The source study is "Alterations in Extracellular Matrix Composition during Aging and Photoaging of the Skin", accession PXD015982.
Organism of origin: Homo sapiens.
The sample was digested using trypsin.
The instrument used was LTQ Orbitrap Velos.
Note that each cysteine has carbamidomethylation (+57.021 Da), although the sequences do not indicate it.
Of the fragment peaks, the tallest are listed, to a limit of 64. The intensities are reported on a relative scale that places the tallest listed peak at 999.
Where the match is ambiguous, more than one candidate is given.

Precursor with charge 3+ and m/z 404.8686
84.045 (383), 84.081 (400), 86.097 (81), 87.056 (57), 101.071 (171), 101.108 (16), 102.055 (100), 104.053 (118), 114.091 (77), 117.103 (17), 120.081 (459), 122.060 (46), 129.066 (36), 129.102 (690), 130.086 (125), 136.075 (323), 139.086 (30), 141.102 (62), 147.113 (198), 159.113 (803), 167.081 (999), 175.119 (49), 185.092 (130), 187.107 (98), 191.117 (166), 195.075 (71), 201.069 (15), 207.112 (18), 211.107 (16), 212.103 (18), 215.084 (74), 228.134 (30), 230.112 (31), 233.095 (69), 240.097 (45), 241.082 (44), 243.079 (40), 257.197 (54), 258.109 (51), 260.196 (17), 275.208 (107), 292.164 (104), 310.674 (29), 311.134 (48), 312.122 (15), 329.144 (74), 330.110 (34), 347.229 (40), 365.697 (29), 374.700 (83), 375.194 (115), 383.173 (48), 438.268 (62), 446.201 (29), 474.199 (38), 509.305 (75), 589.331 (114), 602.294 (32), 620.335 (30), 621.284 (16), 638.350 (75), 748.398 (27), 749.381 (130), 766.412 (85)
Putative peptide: EMSVQEAYKK
ID confidence: confident
Modifications: none
Elemental formula: C52H85N13O18S
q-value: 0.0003
Protein's organism: Homo sapiens
Measured neutral mass: 1211.584 Da
Marked peaks:
84.045 383 imm E-H2O
84.081 400 imm K-NH3
86.097 81 unassigned
87.056 57 unassigned
101.071 171 imm Q
101.108 16 imm K
102.055 100 a1
104.053 118 imm M
114.091 77 unassigned
117.103 17 unassigned
120.081 459 unassigned
122.060 46 unassigned
129.066 36 unassigned
129.102 690 y1-H2O
130.086 125 y1-NH3
136.075 323 imm Y
139.086 30 unassigned
141.102 62 unassigned
147.113 198 y1
159.113 803 unassigned
167.081 999 unassigned
175.119 49 unassigned
185.092 130 unassigned
187.107 98 unassigned
191.117 166 unassigned
195.075 71 unassigned
201.069 15 unassigned
207.112 18 unassigned
211.107 16 unassigned
212.103 18 unassigned
215.084 74 unassigned
228.134 30 unassigned
230.112 31 unassigned
233.095 69 a2
240.097 45 unassigned
241.082 44 unassigned
243.079 40 b2-H2O
257.197 54 y2-H2O
258.109 51 unassigned
260.196 17 unassigned
275.208 107 y2
292.164 104 unassigned
310.674 29 y5-H2O++
311.134 48 QEA-H2O internal
312.122 15 unassigned
329.144 74 QEA internal
330.110 34 b3-H2O
347.229 40 unassigned
365.697 29 unassigned
374.700 83 y6-H2O++
375.194 115 y6-NH3++
383.173 48 unassigned
438.268 62 y3
446.201 29 unassigned
474.199 38 unassigned
509.305 75 y4
589.331 114 unassigned
602.294 32 unassigned
620.335 30 y5-H2O
621.284 16 unassigned
638.350 75 y5
748.398 27 y6-H2O
749.381 130 y6-NH3
766.412 85 y6